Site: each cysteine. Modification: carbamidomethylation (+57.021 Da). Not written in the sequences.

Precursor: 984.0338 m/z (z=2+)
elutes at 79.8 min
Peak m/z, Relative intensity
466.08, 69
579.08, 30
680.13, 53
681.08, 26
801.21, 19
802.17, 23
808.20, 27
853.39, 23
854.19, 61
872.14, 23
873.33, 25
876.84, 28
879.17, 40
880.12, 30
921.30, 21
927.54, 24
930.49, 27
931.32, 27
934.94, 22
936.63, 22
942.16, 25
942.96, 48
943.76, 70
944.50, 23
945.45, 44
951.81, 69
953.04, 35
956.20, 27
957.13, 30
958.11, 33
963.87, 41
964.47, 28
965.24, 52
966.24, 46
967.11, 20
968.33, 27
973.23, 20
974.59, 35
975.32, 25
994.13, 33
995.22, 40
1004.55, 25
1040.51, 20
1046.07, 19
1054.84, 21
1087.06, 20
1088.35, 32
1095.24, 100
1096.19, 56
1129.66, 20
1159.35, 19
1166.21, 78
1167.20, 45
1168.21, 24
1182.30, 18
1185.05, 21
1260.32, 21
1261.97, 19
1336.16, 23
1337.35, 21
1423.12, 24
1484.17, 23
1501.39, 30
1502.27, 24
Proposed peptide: LFIGLSGLATDAQTLYQR - very high, 99%
Modifications: none
Chemical formula: C89H143N23O27
Theoretical neutral mass: 1966.0524 Da
Observed mass: 1966.053 Da
Residues the ladder does not order: L1-L8, Y16-R18
Assigned peaks: y3 at 466.08 | y4 at 579.08 | y5 at 680.13 | y5 isotope at 681.08 | b8 at 801.21 | y6 at 808.20 | y16²⁺ or b9-H2O at 854.19 | b9 at 872.14 | y7 at 879.17 | b10 at 973.23 | precursor-H2O²⁺ at 974.59 | y8 at 994.13 | b11 at 1088.35 | y9 at 1095.24 | y9 isotope at 1096.19 | b12 at 1159.35 | y10 at 1166.21 | y10 isotope at 1167.20

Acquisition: The peptides come from proteins digested with trypsin. MS/MS fragmentation: CID. The fragment scans are low resolution (about ±0.5 m/z).